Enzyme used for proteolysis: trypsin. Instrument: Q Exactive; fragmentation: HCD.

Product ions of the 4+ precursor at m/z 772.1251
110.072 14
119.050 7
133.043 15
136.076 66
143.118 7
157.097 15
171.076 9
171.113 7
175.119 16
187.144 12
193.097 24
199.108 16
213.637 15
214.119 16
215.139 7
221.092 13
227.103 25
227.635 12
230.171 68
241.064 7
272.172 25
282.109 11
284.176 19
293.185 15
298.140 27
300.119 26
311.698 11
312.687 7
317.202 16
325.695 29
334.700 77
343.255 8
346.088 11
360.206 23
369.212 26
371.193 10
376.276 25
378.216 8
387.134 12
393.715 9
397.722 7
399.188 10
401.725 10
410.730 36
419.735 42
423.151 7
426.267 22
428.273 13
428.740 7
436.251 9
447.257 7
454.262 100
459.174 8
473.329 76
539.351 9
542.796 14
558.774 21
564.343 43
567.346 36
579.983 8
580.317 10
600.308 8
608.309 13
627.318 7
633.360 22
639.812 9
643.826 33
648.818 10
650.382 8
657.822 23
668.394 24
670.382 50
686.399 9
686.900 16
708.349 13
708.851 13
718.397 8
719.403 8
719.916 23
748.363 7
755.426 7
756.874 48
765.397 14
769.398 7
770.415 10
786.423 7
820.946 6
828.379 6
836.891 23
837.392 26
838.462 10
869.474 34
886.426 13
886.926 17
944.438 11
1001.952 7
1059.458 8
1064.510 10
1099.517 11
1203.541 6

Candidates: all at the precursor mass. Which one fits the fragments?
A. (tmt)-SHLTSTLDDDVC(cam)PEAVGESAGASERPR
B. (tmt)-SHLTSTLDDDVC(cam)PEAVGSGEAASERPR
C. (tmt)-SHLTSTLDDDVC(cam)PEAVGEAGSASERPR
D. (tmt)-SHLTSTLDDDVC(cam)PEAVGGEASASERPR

Option B.

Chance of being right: 0.99
Peak identities: 110.072 [immonium H]; 133.043 [immonium C(cam)]; 143.118 [int(AV-CO)]; 157.097 [int(VG)]; 171.113 [int(AV)]; 175.119 [y1]; 187.144 [int(LT-CO)]; 199.108 [int(PE-CO)]; 215.139 [int(LT)]; 227.103 [int(PE)]; 227.635 [b2++]; 230.171 [cleaved tag]; 272.172 [y2]; 284.176 [b3++]; 298.140 [int(PEA)]; 317.202 [b1]; 325.695 [b4-H2O++]; 334.700 [b4++]; 346.088 [int(DDD)]; 369.212 [b5-H2O++]; 378.216 [b5++]; 387.134 [int(C(cam)PE)]; 393.715 [y7++]; 419.735 [b6-H2O++]; 426.267 [a2]; 428.273 [y3]; 428.740 [b6++]; 436.251 [b2-H2O]; 454.262 [b2]; 459.174 [int(LDDD)]; 539.351 [a3]; 542.796 [b8++]; 558.774 [y11++]; 567.346 [b3]; 600.308 [b9++]; 608.309 [y12++]; 627.318 [y5-NH3]; 643.826 [y13++]; 648.818 [b10-H2O++]; 650.382 [b4-H2O]; 657.822 [b10++]; 668.394 [b4]; 708.349 [y14++]; 708.851 [y14++ iso1]; 748.363 [y15-NH3++]; 755.426 [b5]; 756.874 [y15++]; 769.398 [y7-NH3]; 786.423 [y7]; 828.379 [y16-NH3++]; 836.891 [y16++]; 837.392 [y16++ iso1]; 838.462 [b6-H2O]; 886.426 [y17++]; 886.926 [y17++ iso1]; 1099.517 [y11-NH3]